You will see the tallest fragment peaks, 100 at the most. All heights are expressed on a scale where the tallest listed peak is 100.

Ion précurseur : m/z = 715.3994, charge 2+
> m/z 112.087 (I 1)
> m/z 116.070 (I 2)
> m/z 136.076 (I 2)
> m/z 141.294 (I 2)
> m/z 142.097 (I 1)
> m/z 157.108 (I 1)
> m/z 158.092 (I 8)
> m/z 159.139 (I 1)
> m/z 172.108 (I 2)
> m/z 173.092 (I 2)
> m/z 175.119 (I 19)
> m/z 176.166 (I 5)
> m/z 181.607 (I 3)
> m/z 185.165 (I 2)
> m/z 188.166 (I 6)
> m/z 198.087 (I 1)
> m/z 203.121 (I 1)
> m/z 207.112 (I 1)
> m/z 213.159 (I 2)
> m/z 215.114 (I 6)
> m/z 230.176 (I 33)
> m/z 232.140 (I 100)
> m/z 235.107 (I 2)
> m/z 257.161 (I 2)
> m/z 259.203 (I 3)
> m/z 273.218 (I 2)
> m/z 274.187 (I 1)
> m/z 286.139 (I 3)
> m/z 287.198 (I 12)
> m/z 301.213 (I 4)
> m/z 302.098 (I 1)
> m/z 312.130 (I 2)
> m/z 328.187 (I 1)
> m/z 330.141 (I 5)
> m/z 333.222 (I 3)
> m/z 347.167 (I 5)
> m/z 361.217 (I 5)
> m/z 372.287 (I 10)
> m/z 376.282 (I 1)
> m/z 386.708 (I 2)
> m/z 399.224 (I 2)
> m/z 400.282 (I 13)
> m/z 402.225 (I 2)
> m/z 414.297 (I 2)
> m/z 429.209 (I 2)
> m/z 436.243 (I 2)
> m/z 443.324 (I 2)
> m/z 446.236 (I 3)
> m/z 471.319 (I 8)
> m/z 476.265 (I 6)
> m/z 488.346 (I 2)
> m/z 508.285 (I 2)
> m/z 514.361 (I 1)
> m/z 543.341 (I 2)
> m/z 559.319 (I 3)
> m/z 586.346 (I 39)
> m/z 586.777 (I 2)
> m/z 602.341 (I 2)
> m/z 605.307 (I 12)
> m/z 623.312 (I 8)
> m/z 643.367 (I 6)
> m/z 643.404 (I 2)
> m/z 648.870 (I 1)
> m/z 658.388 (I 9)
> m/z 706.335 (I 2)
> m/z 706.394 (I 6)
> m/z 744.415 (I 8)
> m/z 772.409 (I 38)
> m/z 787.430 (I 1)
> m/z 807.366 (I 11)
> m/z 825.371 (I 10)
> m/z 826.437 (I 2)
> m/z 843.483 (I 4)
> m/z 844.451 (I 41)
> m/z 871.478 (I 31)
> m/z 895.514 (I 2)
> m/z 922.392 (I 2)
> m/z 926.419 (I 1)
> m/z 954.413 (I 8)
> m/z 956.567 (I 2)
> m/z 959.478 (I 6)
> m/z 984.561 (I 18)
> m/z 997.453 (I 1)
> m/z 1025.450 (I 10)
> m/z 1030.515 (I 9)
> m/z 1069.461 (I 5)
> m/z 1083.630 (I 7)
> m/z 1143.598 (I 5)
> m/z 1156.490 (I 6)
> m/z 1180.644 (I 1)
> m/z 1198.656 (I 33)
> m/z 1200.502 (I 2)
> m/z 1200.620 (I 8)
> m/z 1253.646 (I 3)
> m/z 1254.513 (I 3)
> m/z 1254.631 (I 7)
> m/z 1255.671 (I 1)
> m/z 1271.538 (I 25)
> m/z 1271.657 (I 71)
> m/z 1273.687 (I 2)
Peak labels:
175.119: y1
232.140: y2
347.167: y3
446.236: y4
559.319: y5
658.388: y6
787.430: y7
844.451: y8
959.478: y9
1030.515: y10
1143.598: y11
643.367: b5
772.409: b6
871.478: b7
984.561: b8
1083.630: b9
1198.656: b10
1255.671: b11
157.108: y1-H2O
158.092: y1-NH3
215.114: y2-NH3
330.141: y3-NH3
429.209: y4-NH3
826.437: y8-H2O
1180.644: b10-H2O
956.567: a8
706.394: parent-H2O++
185.165: int(VL-CO)
213.159: int(VL)
286.139: int(GEV)
302.098: int(DGE)
328.187: int(LVD)
399.224: int(GEVL)
112.087: R-NH3 immonium
Ranking:
- (tmt)-GLADGEVLVDGR (prob. 0.99)
Modified residues: a TMT 6/10/11-plex tag on the N-terminus; Formula: C58[13C]4H105N16[15N]O21; Precursor mass error: +4.7 ppm; Matched intensity: 48%; Source protein: 3-hydroxydecanoyl-[acyl-carrier-protein] dehydratase (fabA, P0A6Q4); Organism: Escherichia coli; Specificity: one end was not made by the enzyme

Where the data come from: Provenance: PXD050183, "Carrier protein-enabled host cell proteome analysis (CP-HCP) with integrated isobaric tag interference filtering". The sample under study is from Escherichia coli. The study tests how a high-abundance recombinant protein (BSA) interferes with quantification of E. coli host cell proteins in TMT-multiplexed carrier-proteome experiments. It compares MS2 and MS3 (SPS with real-time search) acquisition methods and introduces an interference detection channel to flag co-isolation and co-fragmentation. The sample: strain: DH5-alpha; material: cell lysate digest; medium: LB broth. Enzyme used for proteolysis: trypsin. Acquired on Orbitrap Fusion with HCD.